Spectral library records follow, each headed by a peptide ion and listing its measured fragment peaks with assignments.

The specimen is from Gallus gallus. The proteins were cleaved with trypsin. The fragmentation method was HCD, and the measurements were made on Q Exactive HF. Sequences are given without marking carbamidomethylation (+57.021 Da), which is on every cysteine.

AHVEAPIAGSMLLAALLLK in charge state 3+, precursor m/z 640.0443
120.081 ... 30
129.066 ... 5 (int. AG)
129.102 ... 25 (y1-H2O+)
130.086 ... 16 (y1-NH3+)
136.076 ... 17
143.081 ... 6 (int. AA)
143.118 ... 5
147.113 ... 29 (y1+)
157.133 ... 9 (int. IA-CO)
159.092 ... 6
175.119 ... 9
183.149 ... 19 (int. PI-CO)
185.129 ... 13 (int. IA)
185.164 ... 4
191.085 ... 7 (int. SM-CO)
192.075 ... 5
198.087 ... 19 (int. AGS-H2O)
199.181 ... 18 (int. LL-CO)
201.124 ... 7
207.113 ... 5
209.103 ... 36 (b2+)
211.144 ... 11 (int. PI)
216.098 ... 8 (int. AGS)
217.137 ... 12 (int. ML-CO)
219.080 ... 6 (int. SM)
227.176 ... 15 (int. LL)
242.187 ... 4 (y2-H2O+)
245.130 ... 6 (int. ML)
256.166 ... 30 (int. LAA)
258.090 ... 8
260.197 ... 27 (y2+)
282.181 ... 5 (int. API)
298.213 ... 16 (int. LLA)
308.172 ... 20 (b3+)
341.256 ... 11
369.250 ... 37 (int. LLAA)
373.281 ... 18 (y3+)
411.295 ... 6 (int. ALLL)
437.215 ... 19 (b4+)
437.312 ... 6
454.340 ... 11
465.208 ... 6
480.259 ... 6 (a5+)
482.335 ... 27
486.364 ... 15 (y4+)
508.252 ... 100 (b5+)
557.402 ... 23 (y5+)
595.420 ... 11
605.306 ... 20 (b6+)
628.439 ... 55 (y6+)
690.393 ... 6 (a7+)
718.389 ... 51 (b7+)
741.523 ... 64 (y7+)
789.427 ... 15 (b8+)
846.448 ... 17 (b9+)
854.610 ... 35 (y8+)
915.469 ... 39 (b10-H2O+)
933.480 ... 24 (b10+)
985.648 ... 8 (y9+)
1046.511 ... 9 (b11-H2O+)
1064.519 ... 13 (b11+)
1129.703 ... 8 (y11+)
1177.600 ... 5 (b12+)
1200.741 ... 5 (y12+)
Certainty: 99%

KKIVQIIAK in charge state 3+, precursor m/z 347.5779
120.081 ... 12
129.066 ... 8
129.102 ... 100 (b2++)
130.086 ... 47 (y1-NH3+)
136.076 ... 18
141.066 ... 5
141.102 ... 5
143.118 ... 8
147.113 ... 63 (y1+)
157.133 ... 7
158.092 ... 4
167.093 ... 8
169.097 ... 7
173.128 ... 9
175.119 ... 25
183.113 ... 4
183.149 ... 5
185.165 ... 9
186.123 ... 9
187.108 ... 6
195.088 ... 12
196.144 ... 9
197.128 ... 31
199.181 ... 7
200.139 ... 9 (y2-H2O+)
201.123 ... 7 (y2-NH3+)
204.134 ... 41
214.155 ... 5
215.138 ... 4
218.150 ... 44 (y2+)
224.140 ... 5
225.098 ... 9
227.176 ... 5
240.171 ... 6 (b2-NH3+)
246.155 ... 5
254.161 ... 6
272.171 ... 4
301.151 ... 7
304.160 ... 8
319.161 ... 37
331.234 ... 20 (y3+)
353.257 ... 5 (b3-NH3+)
383.205 ... 4
385.258 ... 8
391.181 ... 6
400.224 ... 5
417.245 ... 7
418.230 ... 9
419.179 ... 6
444.319 ... 9 (y4+)
446.236 ... 6
464.289 ... 9
481.314 ... 9
482.310 ... 22
490.251 ... 5
497.317 ... 4
519.280 ... 7
555.353 ... 7 (y5-NH3+)
559.318 ... 5
596.351 ... 5
604.324 ... 5
605.304 ... 5
714.366 ... 8
742.365 ... 9
Certainty: 99%

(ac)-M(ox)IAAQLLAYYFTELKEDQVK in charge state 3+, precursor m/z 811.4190
120.081 ... 31 (imm F)
129.066 ... 6
129.102 ... 25 (y1-H2O+)
130.086 ... 8 (y1-NH3+)
136.076 ... 33 (imm Y)
143.118 ... 9
147.113 ... 14 (y1+)
157.134 ... 13
159.092 ... 8
171.113 ... 8
173.092 ... 5
173.129 ... 5
175.119 ... 7
183.149 ... 11
185.129 ... 20
187.144 ... 39
190.053 ... 100 (b1+)
197.128 ... 6
199.181 ... 13
200.103 ... 14
200.139 ... 7
201.087 ... 7
201.124 ... 7
211.144 ... 14
214.155 ... 5
215.139 ... 23
216.098 ... 24
217.104 ... 5
226.119 ... 5
227.176 ... 11
228.135 ... 10
230.114 ... 5
233.129 ... 13
242.150 ... 8
243.134 ... 33
244.166 ... 8
256.166 ... 11 (int. IAA)
261.124 ... 8
271.141 ... 12 (int. AAQ)
303.138 ... 31 (b2+)
313.189 ... 12 (int. AQL)
318.145 ... 7
327.204 ... 5
329.183 ... 5
333.194 ... 6
356.222 ... 12
374.174 ... 21 (b3+)
384.225 ... 12 (int. IAAQ)
445.212 ... 7 (b4+)
497.314 ... 6
543.332 ... 17
618.312 ... 6 (y5+)
684.366 ... 6
746.406 ... 7 (y6+)
859.500 ... 6
988.529 ... 5 (y8+)
1089.579 ... 10 (y9+)
1153.628 ... 5
1236.649 ... 14 (y10+)
1319.744 ... 5
1399.714 ... 13 (y11+)
1448.775 ... 6
1562.775 ... 11 (y12+)
1633.821 ... 9 (y13+)
Certainty: 99%

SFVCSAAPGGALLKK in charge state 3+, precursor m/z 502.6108
120.081 ... 81 (imm F)
129.102 ... 53 (y1-H2O+)
130.086 ... 23 (y1-NH3+)
133.043 ... 11 (imm C(cam))
136.076 ... 100
143.118 ... 11
147.113 ... 38 (y1+)
159.077 ... 7
159.092 ... 11
159.113 ... 18
162.091 ... 6
175.119 ... 34
185.165 ... 7
187.107 ... 6
199.181 ... 14
201.124 ... 30
207.113 ... 87 (a2+)
223.108 ... 15
233.165 ... 25
235.108 ... 27 (b2+)
237.136 ... 6
248.069 ... 6
258.146 ... 8
260.107 ... 9
261.159 ... 11
271.177 ... 7
275.209 ... 7 (y2+)
283.141 ... 9 (int. APGG)
288.204 ... 12
301.096 ... 10 (int. CSA-H2O)
319.107 ... 17 (int. CSA)
390.144 ... 7 (int. CSAA)
392.258 ... 12 (y8++)
396.226 ... 12 (int. PGGAL)
425.264 ... 10
481.315 ... 6
506.309 ... 13
509.314 ... 10
530.348 ... 6
572.329 ... 9
624.350 ... 7
629.424 ... 15
637.407 ... 7
658.378 ... 12
686.460 ... 18 (y7+)
700.490 ... 6
706.337 ... 12
728.484 ... 9
745.410 ... 23
753.390 ... 14
758.400 ... 11
774.453 ... 6
775.447 ... 8
776.422 ... 6
783.511 ... 52 (y8+)
819.423 ... 15
839.419 ... 7
840.421 ... 20
854.549 ... 10 (y9+)
857.532 ... 6
858.513 ... 6
925.590 ... 6 (y10+)
943.475 ... 9
1012.617 ... 11 (y11+)
Certainty: 99%